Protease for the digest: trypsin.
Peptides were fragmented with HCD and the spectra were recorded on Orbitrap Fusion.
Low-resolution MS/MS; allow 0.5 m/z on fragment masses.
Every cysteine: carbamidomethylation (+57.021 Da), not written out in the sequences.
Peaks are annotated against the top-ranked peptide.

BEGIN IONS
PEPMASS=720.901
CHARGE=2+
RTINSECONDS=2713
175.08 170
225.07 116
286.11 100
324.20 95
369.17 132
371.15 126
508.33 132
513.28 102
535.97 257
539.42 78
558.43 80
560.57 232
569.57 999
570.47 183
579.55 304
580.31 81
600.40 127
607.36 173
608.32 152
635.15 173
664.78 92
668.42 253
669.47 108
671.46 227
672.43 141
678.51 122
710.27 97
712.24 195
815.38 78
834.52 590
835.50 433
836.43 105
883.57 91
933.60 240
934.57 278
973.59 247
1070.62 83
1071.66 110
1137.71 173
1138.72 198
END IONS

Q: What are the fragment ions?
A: 175.08 -> y1, 286.11 -> y2-17, 371.15 -> b4, 508.33 -> b5, 513.28 -> y4, 535.97 -> y9^2, 579.55 -> y10^2, 600.40 -> y5, 607.36 -> b6, 671.46 -> y6, 712.24 -> parent-18^2, 834.52 -> y7, 933.60 -> y8, 1070.62 -> y9, 1138.72 -> b11

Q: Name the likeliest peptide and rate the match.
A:
1) LGISHVYASPLQR: 99%

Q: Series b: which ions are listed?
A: b4, b5, b6 and b11.